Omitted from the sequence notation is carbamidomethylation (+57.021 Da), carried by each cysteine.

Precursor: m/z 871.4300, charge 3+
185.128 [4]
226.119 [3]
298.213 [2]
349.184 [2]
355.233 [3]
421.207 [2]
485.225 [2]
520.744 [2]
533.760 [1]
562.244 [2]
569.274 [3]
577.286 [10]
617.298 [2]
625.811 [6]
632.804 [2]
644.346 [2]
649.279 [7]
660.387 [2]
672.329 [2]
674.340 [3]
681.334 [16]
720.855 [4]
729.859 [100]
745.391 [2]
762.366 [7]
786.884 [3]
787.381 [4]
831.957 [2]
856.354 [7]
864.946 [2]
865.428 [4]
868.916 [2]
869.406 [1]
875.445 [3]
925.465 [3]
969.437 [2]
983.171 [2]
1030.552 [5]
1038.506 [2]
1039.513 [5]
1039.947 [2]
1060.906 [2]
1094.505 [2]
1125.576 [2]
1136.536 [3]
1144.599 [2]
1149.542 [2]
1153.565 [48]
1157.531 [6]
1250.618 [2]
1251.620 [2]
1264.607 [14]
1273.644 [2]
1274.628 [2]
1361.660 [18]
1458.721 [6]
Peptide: LALPGHAESYNPPPEYLLSEEER as its M+1 isotope
Confidence in the match: probable, 90%
Modified residues: none; Formula: C117H175N29O39; Calculated monoisotopic mass: 2610.2602 Da; Intensity explained: 85%; Taxon: Homo sapiens; Neutral mass: 2611.268 Da (M+1 peak)
Fragment ions: 562.244 = y4, 649.279 = y5, 762.366 = y6, 875.445 = y7, 1038.506 = y8, 1264.607 = y10, 632.804 = y10^2, 1361.660 = y11, 681.334 = y11^2, 1458.721 = y12, 729.859 = y12^2, 786.884 = y13^2, 1157.531 = y20^2, 185.128 = b2, 298.213 = b3, 660.387 = b7, 1039.513 = b10, 1153.565 = b11, 577.286 = b11^2, 1250.618 = b12, 625.811 = b12^2, 674.340 = b13^2, 787.381 = b15^2, 868.916 = b16^2, 925.465 = b17^2, 1149.542 = y9-H2O, 672.329 = y11-H2O^2, 720.855 = y12-H2O^2, 1136.536 = b11-NH3, 617.298 = b12-NH3^2, 1125.576 = a11, 865.428 = precursor-NH3^3, 421.207 = int PPPE, 1251.620 = b12 13C

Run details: The origin of the sample is Homo sapiens. The proteins were cleaved with trypsin. Dissociation method: HCD.